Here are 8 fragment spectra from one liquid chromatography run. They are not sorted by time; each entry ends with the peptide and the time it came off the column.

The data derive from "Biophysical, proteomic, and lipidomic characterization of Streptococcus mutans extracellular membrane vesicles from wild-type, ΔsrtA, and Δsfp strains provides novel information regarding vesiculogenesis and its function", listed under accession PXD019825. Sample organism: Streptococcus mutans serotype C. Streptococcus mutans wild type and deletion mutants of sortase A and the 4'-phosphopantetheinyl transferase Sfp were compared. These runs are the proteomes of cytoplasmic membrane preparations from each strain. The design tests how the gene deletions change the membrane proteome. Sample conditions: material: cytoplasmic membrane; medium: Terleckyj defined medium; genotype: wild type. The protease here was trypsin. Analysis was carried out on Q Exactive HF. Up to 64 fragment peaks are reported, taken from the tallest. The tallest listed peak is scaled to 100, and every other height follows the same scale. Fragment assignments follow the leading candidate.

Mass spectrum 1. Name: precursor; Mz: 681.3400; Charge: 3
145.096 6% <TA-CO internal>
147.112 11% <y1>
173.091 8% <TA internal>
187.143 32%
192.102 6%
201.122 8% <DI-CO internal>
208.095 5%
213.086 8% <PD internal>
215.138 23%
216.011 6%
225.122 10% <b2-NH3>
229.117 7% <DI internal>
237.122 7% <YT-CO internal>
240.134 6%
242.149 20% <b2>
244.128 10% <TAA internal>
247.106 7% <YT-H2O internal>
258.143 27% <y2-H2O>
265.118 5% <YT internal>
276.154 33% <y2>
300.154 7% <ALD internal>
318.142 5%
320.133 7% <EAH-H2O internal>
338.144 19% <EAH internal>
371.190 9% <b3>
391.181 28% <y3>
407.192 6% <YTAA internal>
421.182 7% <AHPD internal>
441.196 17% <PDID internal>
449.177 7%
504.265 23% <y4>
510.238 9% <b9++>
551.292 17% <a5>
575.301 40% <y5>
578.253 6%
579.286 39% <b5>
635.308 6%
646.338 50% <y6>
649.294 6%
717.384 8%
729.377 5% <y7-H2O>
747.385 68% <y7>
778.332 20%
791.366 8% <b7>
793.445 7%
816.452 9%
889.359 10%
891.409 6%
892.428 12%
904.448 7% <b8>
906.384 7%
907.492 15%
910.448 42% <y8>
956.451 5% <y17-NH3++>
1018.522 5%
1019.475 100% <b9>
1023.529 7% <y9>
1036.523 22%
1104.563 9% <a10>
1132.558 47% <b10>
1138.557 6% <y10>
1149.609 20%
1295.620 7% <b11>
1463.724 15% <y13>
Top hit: LQEAHPDIDIYTAALDEK [high, 99%]
RT (min): 73.1

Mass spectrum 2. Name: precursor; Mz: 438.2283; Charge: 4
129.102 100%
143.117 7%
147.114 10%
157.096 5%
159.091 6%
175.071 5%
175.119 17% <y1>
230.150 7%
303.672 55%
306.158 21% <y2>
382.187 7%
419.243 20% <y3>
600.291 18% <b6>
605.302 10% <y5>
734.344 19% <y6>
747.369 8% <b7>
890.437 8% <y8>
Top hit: KADIGDFLGVEGEIMR [high, 99%]
RT (min): 91.3

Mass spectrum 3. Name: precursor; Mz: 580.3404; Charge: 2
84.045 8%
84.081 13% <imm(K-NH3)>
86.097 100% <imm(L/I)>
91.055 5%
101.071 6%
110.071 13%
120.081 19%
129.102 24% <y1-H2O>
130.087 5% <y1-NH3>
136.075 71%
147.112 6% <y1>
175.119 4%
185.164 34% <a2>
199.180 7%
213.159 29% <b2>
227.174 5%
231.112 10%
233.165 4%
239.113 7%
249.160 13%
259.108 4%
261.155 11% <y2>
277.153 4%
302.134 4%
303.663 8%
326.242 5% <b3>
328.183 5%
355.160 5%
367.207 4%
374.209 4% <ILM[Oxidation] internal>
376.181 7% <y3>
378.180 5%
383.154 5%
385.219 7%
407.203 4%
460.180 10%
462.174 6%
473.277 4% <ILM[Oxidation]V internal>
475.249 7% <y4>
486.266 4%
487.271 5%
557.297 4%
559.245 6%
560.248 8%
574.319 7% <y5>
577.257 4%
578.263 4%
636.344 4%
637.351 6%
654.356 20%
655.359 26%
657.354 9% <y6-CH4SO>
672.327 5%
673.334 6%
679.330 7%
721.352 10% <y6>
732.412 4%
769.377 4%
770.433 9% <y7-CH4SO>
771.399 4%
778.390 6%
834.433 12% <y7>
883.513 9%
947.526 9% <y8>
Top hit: VLILM[Oxidation]VVDNK [high, 99%]
Probable co-eluting peptide: QFSDVIYLDPATHTK (3+, m/z 578.96): 385.219: y3, 486.266: y4, 577.257: b5, 654.356: y6, 769.377: y7
RT (min): 66.8

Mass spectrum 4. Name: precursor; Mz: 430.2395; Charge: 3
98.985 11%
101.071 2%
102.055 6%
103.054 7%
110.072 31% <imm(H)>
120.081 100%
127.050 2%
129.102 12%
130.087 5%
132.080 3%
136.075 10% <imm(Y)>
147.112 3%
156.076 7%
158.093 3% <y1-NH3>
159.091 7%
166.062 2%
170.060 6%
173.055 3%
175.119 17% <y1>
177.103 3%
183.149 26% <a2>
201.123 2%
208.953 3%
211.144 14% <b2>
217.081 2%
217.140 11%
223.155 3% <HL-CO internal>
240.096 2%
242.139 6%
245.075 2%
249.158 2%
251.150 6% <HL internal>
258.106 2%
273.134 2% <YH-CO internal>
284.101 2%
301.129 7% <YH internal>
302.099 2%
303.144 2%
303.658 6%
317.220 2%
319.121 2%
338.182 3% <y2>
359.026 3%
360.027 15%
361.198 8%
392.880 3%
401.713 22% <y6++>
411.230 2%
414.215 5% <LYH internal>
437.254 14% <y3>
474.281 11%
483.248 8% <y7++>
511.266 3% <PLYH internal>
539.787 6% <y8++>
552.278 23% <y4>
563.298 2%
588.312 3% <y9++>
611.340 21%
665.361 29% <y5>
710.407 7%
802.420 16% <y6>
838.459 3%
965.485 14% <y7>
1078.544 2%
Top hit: LPLYHLDVYR [high, 99%]
RT (min): 61.7

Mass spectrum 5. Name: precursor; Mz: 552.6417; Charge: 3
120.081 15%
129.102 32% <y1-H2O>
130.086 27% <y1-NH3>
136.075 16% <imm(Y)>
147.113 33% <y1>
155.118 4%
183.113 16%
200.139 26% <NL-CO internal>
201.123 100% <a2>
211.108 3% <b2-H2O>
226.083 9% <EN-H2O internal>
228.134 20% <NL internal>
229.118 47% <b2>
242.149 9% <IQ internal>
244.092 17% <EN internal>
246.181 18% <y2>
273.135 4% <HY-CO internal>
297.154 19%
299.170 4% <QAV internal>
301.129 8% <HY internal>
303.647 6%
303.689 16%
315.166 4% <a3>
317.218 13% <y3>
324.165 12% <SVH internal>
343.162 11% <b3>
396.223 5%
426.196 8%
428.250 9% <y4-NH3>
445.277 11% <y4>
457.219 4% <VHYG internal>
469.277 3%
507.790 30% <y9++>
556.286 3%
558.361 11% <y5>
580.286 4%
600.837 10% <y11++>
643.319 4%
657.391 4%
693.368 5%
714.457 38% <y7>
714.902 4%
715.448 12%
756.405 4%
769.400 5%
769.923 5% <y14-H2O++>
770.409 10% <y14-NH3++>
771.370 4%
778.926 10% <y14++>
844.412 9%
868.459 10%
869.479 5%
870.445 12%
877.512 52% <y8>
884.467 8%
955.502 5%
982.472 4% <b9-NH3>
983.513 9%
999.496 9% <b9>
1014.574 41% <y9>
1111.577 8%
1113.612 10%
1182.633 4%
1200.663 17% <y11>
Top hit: VENLSVHYGVIQAVK [high, 99%]
RT (min): 53.9

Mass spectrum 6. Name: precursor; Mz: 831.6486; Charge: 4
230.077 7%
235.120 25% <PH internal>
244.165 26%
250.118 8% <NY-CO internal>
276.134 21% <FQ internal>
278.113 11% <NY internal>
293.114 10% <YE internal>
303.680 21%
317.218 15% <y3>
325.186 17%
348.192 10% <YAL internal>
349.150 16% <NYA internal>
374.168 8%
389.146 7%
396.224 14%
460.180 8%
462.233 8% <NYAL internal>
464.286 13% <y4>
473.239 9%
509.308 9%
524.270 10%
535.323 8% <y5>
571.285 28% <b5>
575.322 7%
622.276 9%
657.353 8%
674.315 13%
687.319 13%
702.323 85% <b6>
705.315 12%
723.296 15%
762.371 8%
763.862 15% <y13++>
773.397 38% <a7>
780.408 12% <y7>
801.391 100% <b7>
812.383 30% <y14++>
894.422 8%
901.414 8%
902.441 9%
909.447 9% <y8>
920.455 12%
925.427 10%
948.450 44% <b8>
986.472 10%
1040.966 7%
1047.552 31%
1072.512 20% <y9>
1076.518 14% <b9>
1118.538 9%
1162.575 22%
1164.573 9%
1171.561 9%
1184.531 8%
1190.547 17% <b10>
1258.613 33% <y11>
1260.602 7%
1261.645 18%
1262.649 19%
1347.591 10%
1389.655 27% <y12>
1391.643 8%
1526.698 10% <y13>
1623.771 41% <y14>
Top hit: DRDIAMVFQNYALYPHMSVYENMAFGLK [high, 99%]
RT (min): 121.5

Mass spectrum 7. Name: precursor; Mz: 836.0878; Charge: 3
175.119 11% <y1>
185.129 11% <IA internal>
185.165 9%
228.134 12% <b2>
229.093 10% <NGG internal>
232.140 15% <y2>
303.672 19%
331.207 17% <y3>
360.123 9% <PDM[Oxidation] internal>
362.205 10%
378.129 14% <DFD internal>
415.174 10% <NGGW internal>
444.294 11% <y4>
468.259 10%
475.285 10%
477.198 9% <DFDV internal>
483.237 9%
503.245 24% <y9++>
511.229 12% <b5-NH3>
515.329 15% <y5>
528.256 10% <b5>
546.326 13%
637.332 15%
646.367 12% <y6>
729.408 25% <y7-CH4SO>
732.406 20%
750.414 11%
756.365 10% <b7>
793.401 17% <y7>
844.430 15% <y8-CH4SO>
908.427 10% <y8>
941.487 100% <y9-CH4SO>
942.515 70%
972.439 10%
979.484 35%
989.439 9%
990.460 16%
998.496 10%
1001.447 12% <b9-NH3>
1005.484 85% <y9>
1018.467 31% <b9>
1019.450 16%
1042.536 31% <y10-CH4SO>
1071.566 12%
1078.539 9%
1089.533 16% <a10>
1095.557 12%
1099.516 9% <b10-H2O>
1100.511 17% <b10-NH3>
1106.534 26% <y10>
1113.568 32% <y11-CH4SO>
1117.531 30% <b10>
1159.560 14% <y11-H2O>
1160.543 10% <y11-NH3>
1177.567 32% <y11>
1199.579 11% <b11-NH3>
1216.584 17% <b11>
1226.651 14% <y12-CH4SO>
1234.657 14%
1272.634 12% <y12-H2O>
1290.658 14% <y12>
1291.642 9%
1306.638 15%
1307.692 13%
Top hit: INGGWLDFDVVIATPDM[Oxidation]MAIVGR [fairly high, 95%]
Probable co-eluting peptide: GLSAEQVSSMVIAYEPIWAIGTGK (3+, m/z 836.43): 362.205: y4, 475.285: y5, 546.326: y6, 732.406: y7, 990.460: b10
RT (min): 137.9

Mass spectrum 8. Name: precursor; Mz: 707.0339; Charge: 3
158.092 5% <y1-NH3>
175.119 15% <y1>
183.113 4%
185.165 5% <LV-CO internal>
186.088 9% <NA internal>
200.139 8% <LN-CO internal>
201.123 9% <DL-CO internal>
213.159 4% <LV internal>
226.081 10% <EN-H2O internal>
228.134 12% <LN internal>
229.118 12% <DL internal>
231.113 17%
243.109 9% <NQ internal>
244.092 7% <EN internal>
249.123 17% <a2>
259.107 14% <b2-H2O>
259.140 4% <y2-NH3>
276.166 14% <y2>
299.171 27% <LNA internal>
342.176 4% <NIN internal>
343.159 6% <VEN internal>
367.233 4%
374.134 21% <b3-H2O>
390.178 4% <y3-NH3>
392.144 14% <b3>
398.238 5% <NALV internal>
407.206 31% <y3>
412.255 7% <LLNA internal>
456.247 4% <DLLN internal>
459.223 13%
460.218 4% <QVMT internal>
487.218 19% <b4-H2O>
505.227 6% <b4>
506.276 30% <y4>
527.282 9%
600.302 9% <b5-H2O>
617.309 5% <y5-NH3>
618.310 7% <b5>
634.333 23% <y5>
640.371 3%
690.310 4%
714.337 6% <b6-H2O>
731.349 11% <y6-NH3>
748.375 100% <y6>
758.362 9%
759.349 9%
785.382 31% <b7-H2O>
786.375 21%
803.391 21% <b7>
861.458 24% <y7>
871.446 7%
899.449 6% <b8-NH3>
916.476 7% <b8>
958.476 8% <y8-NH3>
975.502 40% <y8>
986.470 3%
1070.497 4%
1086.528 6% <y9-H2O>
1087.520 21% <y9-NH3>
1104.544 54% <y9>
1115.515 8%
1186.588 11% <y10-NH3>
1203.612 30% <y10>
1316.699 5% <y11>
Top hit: EFDLLNALVENINQVMTR [high, 99%]
RT (min): 169.0